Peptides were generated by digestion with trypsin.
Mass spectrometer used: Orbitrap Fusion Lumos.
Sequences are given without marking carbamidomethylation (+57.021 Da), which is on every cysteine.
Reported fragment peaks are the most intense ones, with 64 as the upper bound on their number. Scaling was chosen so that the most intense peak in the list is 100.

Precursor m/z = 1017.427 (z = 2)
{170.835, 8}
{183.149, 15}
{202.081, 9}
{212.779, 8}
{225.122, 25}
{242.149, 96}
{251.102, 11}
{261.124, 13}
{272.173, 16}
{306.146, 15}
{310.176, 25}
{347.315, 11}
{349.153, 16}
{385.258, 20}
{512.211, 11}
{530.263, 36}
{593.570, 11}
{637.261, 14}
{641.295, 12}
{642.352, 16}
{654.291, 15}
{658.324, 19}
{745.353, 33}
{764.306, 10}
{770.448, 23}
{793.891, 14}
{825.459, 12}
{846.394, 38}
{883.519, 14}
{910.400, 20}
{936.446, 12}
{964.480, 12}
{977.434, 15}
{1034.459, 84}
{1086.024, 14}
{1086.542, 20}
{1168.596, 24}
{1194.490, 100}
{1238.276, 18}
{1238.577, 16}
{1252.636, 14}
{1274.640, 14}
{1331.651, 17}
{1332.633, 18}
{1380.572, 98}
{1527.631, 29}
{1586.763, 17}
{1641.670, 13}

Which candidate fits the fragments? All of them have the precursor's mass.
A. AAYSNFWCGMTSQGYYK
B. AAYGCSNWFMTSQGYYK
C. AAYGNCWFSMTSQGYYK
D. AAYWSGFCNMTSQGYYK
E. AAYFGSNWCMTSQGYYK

The answer is A. Matched b and y ions: 13 for A, 7 for B, 7 for C, 7 for D and 7 for E.

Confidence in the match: confident, 99%
Peaks accounted for: {"1194.490": "y10", "1380.572": "y11", "1034.459": "y9", "846.394": "y7", "530.263": "y4", "745.353": "y6", "1527.631": "y12", "310.176": "y2", "658.324": "y5", "349.153": "int. SNF", "654.291": "b6", "977.434": "y8", "306.146": "b3", "637.261": "b6-17", "1641.670": "y13", "641.295": "y5-17", "251.102": "int. YS", "512.211": "int. YSNF", "202.081": "int. SN"}